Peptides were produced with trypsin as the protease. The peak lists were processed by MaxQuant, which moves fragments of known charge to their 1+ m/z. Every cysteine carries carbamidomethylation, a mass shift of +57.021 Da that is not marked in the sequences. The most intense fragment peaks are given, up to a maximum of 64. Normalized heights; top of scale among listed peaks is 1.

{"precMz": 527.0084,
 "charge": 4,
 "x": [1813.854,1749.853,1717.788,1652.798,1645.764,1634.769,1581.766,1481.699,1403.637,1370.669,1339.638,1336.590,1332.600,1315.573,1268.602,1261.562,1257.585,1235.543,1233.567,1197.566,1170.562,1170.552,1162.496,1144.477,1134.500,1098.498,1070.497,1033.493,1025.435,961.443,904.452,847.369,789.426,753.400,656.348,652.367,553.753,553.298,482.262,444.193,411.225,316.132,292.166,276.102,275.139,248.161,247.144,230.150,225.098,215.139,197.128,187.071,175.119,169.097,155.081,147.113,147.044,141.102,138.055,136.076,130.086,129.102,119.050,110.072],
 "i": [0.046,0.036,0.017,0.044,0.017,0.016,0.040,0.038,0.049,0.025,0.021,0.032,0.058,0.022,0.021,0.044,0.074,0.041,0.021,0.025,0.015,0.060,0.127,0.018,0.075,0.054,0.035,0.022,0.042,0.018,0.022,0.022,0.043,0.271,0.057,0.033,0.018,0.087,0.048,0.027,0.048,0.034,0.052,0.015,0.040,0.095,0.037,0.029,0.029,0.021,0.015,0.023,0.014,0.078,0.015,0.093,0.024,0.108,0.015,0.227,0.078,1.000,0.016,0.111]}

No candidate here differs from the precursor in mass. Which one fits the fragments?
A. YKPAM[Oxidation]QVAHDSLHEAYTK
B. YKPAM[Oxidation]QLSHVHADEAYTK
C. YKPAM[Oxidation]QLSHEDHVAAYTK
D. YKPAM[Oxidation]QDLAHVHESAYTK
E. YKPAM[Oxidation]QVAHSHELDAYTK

Best fit: C
Matches (b and y ions) = 8 for A, 11 for B, 15 for C, 8 for D and 8 for E.

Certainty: secure
Assignments:
ion	m/z
Imm-H	110.07
y1-H2O	129.10
y1-NH3	130.09
Imm-Y	136.08
y1	147.11
y2-H2O	230.15
y2	248.16
b2-NH3	275.14
b2	292.17
internal PAM[Oxidation]	316.13
y3	411.23
internal PAM[Oxidation]Q	444.19
y4	482.26
y5	553.30
y6	652.37
y7	789.43
y8	904.45
y9	1033.49
y10	1170.55
y11	1257.59
y12	1370.67
y13-NH3	1481.70
y14-CH4SO	1581.77
y14	1645.76
y15-CH4SO	1652.80
y16-CH4SO	1749.85
y16	1813.85